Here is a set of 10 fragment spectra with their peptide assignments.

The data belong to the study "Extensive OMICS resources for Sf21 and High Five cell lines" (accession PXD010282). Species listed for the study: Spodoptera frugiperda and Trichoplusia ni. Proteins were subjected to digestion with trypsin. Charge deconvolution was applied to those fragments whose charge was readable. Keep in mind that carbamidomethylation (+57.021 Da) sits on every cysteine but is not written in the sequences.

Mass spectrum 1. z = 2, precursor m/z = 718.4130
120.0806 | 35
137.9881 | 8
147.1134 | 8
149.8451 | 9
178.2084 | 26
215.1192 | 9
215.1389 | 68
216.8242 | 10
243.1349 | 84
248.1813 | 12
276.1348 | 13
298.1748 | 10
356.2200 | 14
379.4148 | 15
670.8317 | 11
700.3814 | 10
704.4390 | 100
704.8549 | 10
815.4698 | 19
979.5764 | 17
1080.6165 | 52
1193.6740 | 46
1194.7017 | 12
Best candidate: LELTFQPLSLFK, probability 0.90
Chemical formula: C70H110N14O18 | Theoretical neutral mass: 1434.8123 Da | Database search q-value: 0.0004 | Precursor neutral mass: 1434.811 Da | Stretches of unproven order: L1-E2, F5-Q6, P7-F11
Ion assignments:
120.0806 | 35 immonium F
137.9881 | 8 unknown
147.1134 | 8 y(1)
149.8451 | 9 unknown
178.2084 | 26 unknown
215.1192 | 9 unknown
215.1389 | 68 a(2)
216.8242 | 10 unknown
243.1349 | 84 b(2)
248.1813 | 12 unknown
276.1348 | 13 internal FQ
298.1748 | 10 unknown
356.2200 | 14 b(3)
379.4148 | 15 unknown
670.8317 | 11 unknown
700.3814 | 10 unknown
704.4390 | 100 y(6)
704.8549 | 10 unknown
815.4698 | 19 y(7)-NH3
979.5764 | 17 y(8)
1080.6165 | 52 y(9)
1193.6740 | 46 unknown
1194.7017 | 12 unknown

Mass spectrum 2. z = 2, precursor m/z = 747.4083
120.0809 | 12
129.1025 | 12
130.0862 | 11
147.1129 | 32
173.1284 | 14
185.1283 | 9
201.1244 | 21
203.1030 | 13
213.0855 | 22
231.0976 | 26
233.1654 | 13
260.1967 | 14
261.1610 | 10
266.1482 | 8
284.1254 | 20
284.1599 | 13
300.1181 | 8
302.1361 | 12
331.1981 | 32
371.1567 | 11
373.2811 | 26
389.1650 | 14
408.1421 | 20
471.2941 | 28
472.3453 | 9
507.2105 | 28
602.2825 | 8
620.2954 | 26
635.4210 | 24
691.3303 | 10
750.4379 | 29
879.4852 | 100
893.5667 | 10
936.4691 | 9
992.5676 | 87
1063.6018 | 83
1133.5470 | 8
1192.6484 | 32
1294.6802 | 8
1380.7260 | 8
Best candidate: LSTEAIEDYVIIK, probability 0.99
Chemical formula: C68H112N14O23 | Theoretical neutral mass: 1492.8025 Da | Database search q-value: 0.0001 | Precursor neutral mass: 1492.802 Da | Stretches of unproven order: none
Ion assignments:
120.0809 | 12 unknown
129.1025 | 12 y(1)-H2O
130.0862 | 11 y(1)-NH3
147.1129 | 32 y(1)
173.1284 | 14 a(2)
185.1283 | 9 internal AI
201.1244 | 21 b(2)
203.1030 | 13 internal TE-CO
213.0855 | 22 internal TE-H2O
231.0976 | 26 internal TE
233.1654 | 13 unknown
260.1967 | 14 y(2)
261.1610 | 10 unknown
266.1482 | 8 unknown
284.1254 | 20 internal TEA-H2O
284.1599 | 13 b(3)-H2O
300.1181 | 8 unknown
302.1361 | 12 internal TEA
331.1981 | 32 unknown
371.1567 | 11 unknown
373.2811 | 26 y(3)
389.1650 | 14 internal STEA
408.1421 | 20 internal EDY
471.2941 | 28 unknown
472.3453 | 9 y(4)
507.2105 | 28 internal EDYV
602.2825 | 8 unknown
620.2954 | 26 unknown
635.4210 | 24 y(5)
691.3303 | 10 unknown
750.4379 | 29 y(6)
879.4852 | 100 y(7)
893.5667 | 10 unknown
936.4691 | 9 unknown
992.5676 | 87 y(8)
1063.6018 | 83 y(9)
1133.5470 | 8 unknown
1192.6484 | 32 y(10)
1294.6802 | 8 unknown
1380.7260 | 8 y(12)

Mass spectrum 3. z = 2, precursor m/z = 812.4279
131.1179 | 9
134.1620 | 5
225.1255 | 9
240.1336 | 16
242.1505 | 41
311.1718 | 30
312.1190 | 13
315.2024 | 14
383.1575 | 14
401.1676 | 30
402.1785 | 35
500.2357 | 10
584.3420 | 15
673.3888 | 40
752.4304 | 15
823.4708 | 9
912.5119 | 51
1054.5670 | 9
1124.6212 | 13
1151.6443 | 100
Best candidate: LQCAPAAPAAPTSIAGK, probability 0.90
Chemical formula: C70H118N20O22S | Theoretical neutral mass: 1622.8450 Da | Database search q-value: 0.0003 | Precursor neutral mass: 1622.841 Da | Stretches of unproven order: L1-Q2, P5-A7, P8-A10, P11-K17
Ion assignments:
131.1179 | 9 unknown
134.1620 | 5 unknown
225.1255 | 9 b(2)-NH3
240.1336 | 16 internal APA
242.1505 | 41 b(2)
311.1718 | 30 internal APAA
312.1190 | 13 unknown
315.2024 | 14 unknown
383.1575 | 14 unknown
401.1676 | 30 unknown
402.1785 | 35 b(3)
500.2357 | 10 unknown
584.3420 | 15 unknown
673.3888 | 40 y(7)
752.4304 | 15 unknown
823.4708 | 9 unknown
912.5119 | 51 y(10)
1054.5670 | 9 unknown
1124.6212 | 13 unknown
1151.6443 | 100 y(13)

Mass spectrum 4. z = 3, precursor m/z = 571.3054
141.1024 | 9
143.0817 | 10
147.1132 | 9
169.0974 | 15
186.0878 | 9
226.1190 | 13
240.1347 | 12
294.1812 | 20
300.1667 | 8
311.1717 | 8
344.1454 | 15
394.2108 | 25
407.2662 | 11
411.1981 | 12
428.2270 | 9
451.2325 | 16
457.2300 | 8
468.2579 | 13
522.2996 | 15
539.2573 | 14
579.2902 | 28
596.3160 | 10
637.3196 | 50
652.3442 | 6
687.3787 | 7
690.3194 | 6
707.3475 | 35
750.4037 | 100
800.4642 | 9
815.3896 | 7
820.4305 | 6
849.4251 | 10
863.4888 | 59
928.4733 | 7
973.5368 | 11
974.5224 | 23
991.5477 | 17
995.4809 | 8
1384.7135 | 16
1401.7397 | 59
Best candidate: AAPAPGAGQQLLDDLFK, probability 0.99
Chemical formula: C77H122N20O24 | Theoretical neutral mass: 1710.8941 Da | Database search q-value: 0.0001 | Precursor neutral mass: 1710.894 Da | Stretches of unproven order: P5-Q9
Ion assignments:
141.1024 | 9 internal AP-CO
143.0817 | 10 b(2)
147.1132 | 9 y(1)
169.0974 | 15 internal AP
186.0878 | 9 internal GQ
226.1190 | 13 internal APG
240.1347 | 12 b(3)
294.1812 | 20 y(2)
300.1667 | 8 unknown
311.1717 | 8 b(4)
344.1454 | 15 internal LDD
394.2108 | 25 internal PAPGA
407.2662 | 11 y(3)
411.1981 | 12 internal PGAGQ
428.2270 | 9 unknown
451.2325 | 16 internal PAPGAG
457.2300 | 8 internal LLDD
468.2579 | 13 unknown
522.2996 | 15 unknown
539.2573 | 14 internal PGAGQQ
579.2902 | 28 unknown
596.3160 | 10 unknown
637.3196 | 50 y(5)
652.3442 | 6 unknown
687.3787 | 7 unknown
690.3194 | 6 unknown
707.3475 | 35 unknown
750.4037 | 100 y(6)
800.4642 | 9 unknown
815.3896 | 7 unknown
820.4305 | 6 unknown
849.4251 | 10 b(10)
863.4888 | 59 y(7)
928.4733 | 7 unknown
973.5368 | 11 y(8)-H2O
974.5224 | 23 y(8)-NH3
991.5477 | 17 y(8)
995.4809 | 8 unknown
1384.7135 | 16 y(13)-NH3
1401.7397 | 59 y(13)

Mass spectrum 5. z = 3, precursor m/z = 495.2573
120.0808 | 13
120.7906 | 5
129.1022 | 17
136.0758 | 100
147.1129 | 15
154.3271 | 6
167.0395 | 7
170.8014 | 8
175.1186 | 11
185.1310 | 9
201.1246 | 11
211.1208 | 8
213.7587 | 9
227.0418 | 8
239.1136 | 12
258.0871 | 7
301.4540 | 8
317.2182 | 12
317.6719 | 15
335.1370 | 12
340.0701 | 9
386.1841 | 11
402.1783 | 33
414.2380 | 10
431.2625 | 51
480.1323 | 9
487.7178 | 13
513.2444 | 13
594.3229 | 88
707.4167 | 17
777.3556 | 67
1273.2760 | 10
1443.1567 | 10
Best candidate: YTHFLDLYNGLK, probability 0.99
Chemical formula: C71H102N16O19 | Theoretical neutral mass: 1482.7507 Da | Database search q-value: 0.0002 | Precursor neutral mass: 1482.750 Da | Stretches of unproven order: Y1-H3, F4-D6, G10-L11
Ion assignments:
120.0808 | 13 immonium F
120.7906 | 5 unknown
129.1022 | 17 y(1)-H2O
136.0758 | 100 immonium Y
147.1129 | 15 y(1)
154.3271 | 6 unknown
167.0395 | 7 unknown
170.8014 | 8 unknown
175.1186 | 11 unknown
185.1310 | 9 unknown
201.1246 | 11 unknown
211.1208 | 8 internal TH-CO
213.7587 | 9 unknown
227.0418 | 8 unknown
239.1136 | 12 internal TH
258.0871 | 7 unknown
301.4540 | 8 unknown
317.2182 | 12 y(3)
317.6719 | 15 unknown
335.1370 | 12 internal YNG
340.0701 | 9 unknown
386.1841 | 11 internal THF
402.1783 | 33 b(3)
414.2380 | 10 y(4)-NH3
431.2625 | 51 y(4)
480.1323 | 9 unknown
487.7178 | 13 unknown
513.2444 | 13 internal HFLD
594.3229 | 88 y(5)
707.4167 | 17 y(6)
777.3556 | 67 b(6)
1273.2760 | 10 unknown
1443.1567 | 10 unknown

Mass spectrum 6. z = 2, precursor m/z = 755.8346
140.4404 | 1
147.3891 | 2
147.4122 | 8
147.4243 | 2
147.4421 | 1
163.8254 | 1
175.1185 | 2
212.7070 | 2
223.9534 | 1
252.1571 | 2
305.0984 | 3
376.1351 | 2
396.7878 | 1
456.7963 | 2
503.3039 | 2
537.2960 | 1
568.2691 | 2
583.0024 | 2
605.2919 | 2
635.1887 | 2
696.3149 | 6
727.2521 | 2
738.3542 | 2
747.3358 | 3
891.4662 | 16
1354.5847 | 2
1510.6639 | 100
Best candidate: [Acetyl]-MMAEDTTADATRR, probability 0.90
Chemical formula: C58H99N19O24S2 | Theoretical neutral mass: 1509.6552 Da | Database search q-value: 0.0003 | Precursor neutral mass: 1509.655 Da | Stretches of unproven order: M1-M2, E4-D5, T6-D9, A10-R12
Ion assignments:
140.4404 | 1 unknown
147.3891 | 2 unknown
147.4122 | 8 unknown
147.4243 | 2 unknown
147.4421 | 1 unknown
163.8254 | 1 unknown
175.1185 | 2 y(1)
212.7070 | 2 unknown
223.9534 | 1 unknown
252.1571 | 2 unknown
305.0984 | 3 b(2)
376.1351 | 2 b(3)
396.7878 | 1 unknown
456.7963 | 2 unknown
503.3039 | 2 y(4)
537.2960 | 1 unknown
568.2691 | 2 y(10)(2+)
583.0024 | 2 unknown
605.2919 | 2 unknown
635.1887 | 2 unknown
696.3149 | 6 unknown
727.2521 | 2 unknown
738.3542 | 2 unknown
747.3358 | 3 unknown
891.4662 | 16 y(8)
1354.5847 | 2 unknown
1510.6639 | 100 precursor

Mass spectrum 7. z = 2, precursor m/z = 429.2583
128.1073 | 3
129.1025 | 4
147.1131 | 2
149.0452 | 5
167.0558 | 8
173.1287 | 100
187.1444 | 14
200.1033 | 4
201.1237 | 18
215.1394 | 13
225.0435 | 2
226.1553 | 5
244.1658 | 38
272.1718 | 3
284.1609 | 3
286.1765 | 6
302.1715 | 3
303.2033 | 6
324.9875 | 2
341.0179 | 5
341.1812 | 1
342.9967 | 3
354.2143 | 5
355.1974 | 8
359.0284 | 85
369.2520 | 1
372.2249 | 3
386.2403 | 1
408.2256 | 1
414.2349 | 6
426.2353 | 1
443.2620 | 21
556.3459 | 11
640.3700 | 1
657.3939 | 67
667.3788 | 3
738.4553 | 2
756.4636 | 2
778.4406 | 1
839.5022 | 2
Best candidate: TVTIAQPK, probability 0.99
Chemical formula: C38H68N10O12 | Theoretical neutral mass: 856.5018 Da | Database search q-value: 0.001 | Precursor neutral mass: 856.502 Da | Stretches of unproven order: none
Ion assignments:
128.1073 | 3 unknown
129.1025 | 4 y(1)-H2O
147.1131 | 2 y(1)
149.0452 | 5 unknown
167.0558 | 8 unknown
173.1287 | 100 a(2)
187.1444 | 14 internal TI-CO
200.1033 | 4 internal AQ
201.1237 | 18 b(2)
215.1394 | 13 internal TI
225.0435 | 2 unknown
226.1553 | 5 y(2)-H2O
244.1658 | 38 y(2)
272.1718 | 3 unknown
284.1609 | 3 b(3)-H2O
286.1765 | 6 internal TIA
302.1715 | 3 b(3)
303.2033 | 6 unknown
324.9875 | 2 unknown
341.0179 | 5 unknown
341.1812 | 1 unknown
342.9967 | 3 unknown
354.2143 | 5 y(3)-H2O
355.1974 | 8 y(3)-NH3
359.0284 | 85 unknown
369.2520 | 1 unknown
372.2249 | 3 y(3)
386.2403 | 1 unknown
408.2256 | 1 unknown
414.2349 | 6 internal TIAQ
426.2353 | 1 y(4)-NH3
443.2620 | 21 y(4)
556.3459 | 11 y(5)
640.3700 | 1 y(6)-NH3
657.3939 | 67 y(6)
667.3788 | 3 unknown
738.4553 | 2 y(7)-H2O
756.4636 | 2 y(7)
778.4406 | 1 unknown
839.5022 | 2 unknown

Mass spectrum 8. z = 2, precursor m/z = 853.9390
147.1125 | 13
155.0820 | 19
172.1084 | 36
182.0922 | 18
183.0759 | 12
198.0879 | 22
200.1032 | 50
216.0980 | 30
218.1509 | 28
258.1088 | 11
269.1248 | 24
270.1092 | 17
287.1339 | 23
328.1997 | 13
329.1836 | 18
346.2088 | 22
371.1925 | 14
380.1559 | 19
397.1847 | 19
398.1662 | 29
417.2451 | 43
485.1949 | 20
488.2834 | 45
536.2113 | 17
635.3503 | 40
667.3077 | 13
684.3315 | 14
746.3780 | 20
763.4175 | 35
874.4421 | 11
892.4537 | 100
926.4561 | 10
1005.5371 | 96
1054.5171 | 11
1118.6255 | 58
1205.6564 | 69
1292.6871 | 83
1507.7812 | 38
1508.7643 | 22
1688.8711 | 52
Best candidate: QASQSSLLEQFAAQAK, probability 0.99
Chemical formula: C73H119N21O26 | Theoretical neutral mass: 1705.8635 Da | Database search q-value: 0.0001 | Precursor neutral mass: 1705.863 Da | Stretches of unproven order: Q1-A2
Ion assignments:
147.1125 | 13 y(1)
155.0820 | 19 unknown
172.1084 | 36 a(2)
182.0922 | 18 b(2)-H2O
183.0759 | 12 b(2)-NH3
198.0879 | 22 internal SQ-H2O
200.1032 | 50 b(2)
216.0980 | 30 internal SQ
218.1509 | 28 y(2)
258.1088 | 11 internal EQ
269.1248 | 24 b(3)-H2O
270.1092 | 17 b(3)-NH3
287.1339 | 23 b(3)
328.1997 | 13 y(3)-H2O
329.1836 | 18 y(3)-NH3
346.2088 | 22 y(3)
371.1925 | 14 internal LEQ
380.1559 | 19 unknown
397.1847 | 19 b(4)-H2O
398.1662 | 29 b(4)-NH3
417.2451 | 43 y(4)
485.1949 | 20 b(5)-NH3
488.2834 | 45 y(5)
536.2113 | 17 unknown
635.3503 | 40 y(6)
667.3077 | 13 unknown
684.3315 | 14 b(7)-H2O
746.3780 | 20 y(7)-NH3
763.4175 | 35 y(7)
874.4421 | 11 y(8)-H2O
892.4537 | 100 y(8)
926.4561 | 10 b(9)-H2O
1005.5371 | 96 y(9)
1054.5171 | 11 b(10)-H2O
1118.6255 | 58 y(10)
1205.6564 | 69 y(11)
1292.6871 | 83 y(12)
1507.7812 | 38 y(14)
1508.7643 | 22 unknown
1688.8711 | 52 unknown

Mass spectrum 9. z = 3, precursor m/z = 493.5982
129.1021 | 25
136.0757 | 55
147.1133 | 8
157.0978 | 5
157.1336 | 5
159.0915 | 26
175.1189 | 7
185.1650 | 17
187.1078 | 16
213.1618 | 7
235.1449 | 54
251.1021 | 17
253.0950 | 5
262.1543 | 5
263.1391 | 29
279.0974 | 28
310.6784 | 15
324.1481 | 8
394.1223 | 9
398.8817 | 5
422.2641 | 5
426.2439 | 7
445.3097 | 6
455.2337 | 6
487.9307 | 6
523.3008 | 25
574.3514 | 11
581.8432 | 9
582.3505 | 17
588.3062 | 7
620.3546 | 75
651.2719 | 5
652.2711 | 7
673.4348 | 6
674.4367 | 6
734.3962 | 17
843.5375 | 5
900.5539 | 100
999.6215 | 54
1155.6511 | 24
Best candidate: VLTTSGWNPPPGPR, probability 0.90
Chemical formula: C67H103N19O19 | Theoretical neutral mass: 1477.7678 Da | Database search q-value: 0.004 | Precursor neutral mass: 1477.773 Da | Stretches of unproven order: V1-L2, T3-W7, P11-P13
Ion assignments:
129.1021 | 25 unknown
136.0757 | 55 unknown
147.1133 | 8 unknown
157.0978 | 5 unknown
157.1336 | 5 unknown
159.0915 | 26 immonium W
175.1189 | 7 y(1)
185.1650 | 17 a(2)
187.1078 | 16 unknown
213.1618 | 7 b(2)
235.1449 | 54 unknown
251.1021 | 17 unknown
253.0950 | 5 unknown
262.1543 | 5 y(5)(2+)
263.1391 | 29 unknown
279.0974 | 28 unknown
310.6784 | 15 y(6)(2+)
324.1481 | 8 unknown
394.1223 | 9 unknown
398.8817 | 5 unknown
422.2641 | 5 unknown
426.2439 | 7 y(4)
445.3097 | 6 unknown
455.2337 | 6 unknown
487.9307 | 6 precursor-NH3(3+)
523.3008 | 25 y(5)
574.3514 | 11 unknown
581.8432 | 9 unknown
582.3505 | 17 unknown
588.3062 | 7 unknown
620.3546 | 75 y(6)
651.2719 | 5 unknown
652.2711 | 7 unknown
673.4348 | 6 unknown
674.4367 | 6 unknown
734.3962 | 17 y(7)
843.5375 | 5 unknown
900.5539 | 100 unknown
999.6215 | 54 unknown
1155.6511 | 24 unknown

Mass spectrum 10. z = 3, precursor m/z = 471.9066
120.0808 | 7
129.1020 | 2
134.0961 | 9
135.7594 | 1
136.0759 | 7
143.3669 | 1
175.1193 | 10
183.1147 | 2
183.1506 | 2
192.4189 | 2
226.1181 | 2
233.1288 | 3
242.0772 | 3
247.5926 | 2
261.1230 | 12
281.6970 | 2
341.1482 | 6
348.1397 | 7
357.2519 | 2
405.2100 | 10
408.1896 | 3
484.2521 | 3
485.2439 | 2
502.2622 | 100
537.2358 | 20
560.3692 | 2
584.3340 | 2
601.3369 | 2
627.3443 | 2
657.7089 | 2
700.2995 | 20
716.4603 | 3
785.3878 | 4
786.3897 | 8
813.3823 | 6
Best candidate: YPYFEIVPTER, probability 0.99
Chemical formula: C68H96N14O19 | Theoretical neutral mass: 1412.6976 Da | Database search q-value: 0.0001 | Precursor neutral mass: 1412.698 Da | Stretches of unproven order: Y1-P2, Y3-E5, T9-E10
Ion assignments:
120.0808 | 7 immonium F
129.1020 | 2 unknown
134.0961 | 9 unknown
135.7594 | 1 unknown
136.0759 | 7 immonium Y
143.3669 | 1 unknown
175.1193 | 10 y(1)
183.1147 | 2 unknown
183.1506 | 2 unknown
192.4189 | 2 unknown
226.1181 | 2 unknown
233.1288 | 3 a(2)
242.0772 | 3 unknown
247.5926 | 2 unknown
261.1230 | 12 b(2)
281.6970 | 2 unknown
341.1482 | 6 unknown
348.1397 | 7 unknown
357.2519 | 2 unknown
405.2100 | 10 y(3)
408.1896 | 3 internal PYF
484.2521 | 3 y(4)-H2O
485.2439 | 2 unknown
502.2622 | 100 y(4)
537.2358 | 20 internal PYFE
560.3692 | 2 unknown
584.3340 | 2 unknown
601.3369 | 2 y(5)
627.3443 | 2 unknown
657.7089 | 2 unknown
700.2995 | 20 b(5)
716.4603 | 3 unknown
785.3878 | 4 a(6)
786.3897 | 8 unknown
813.3823 | 6 b(6)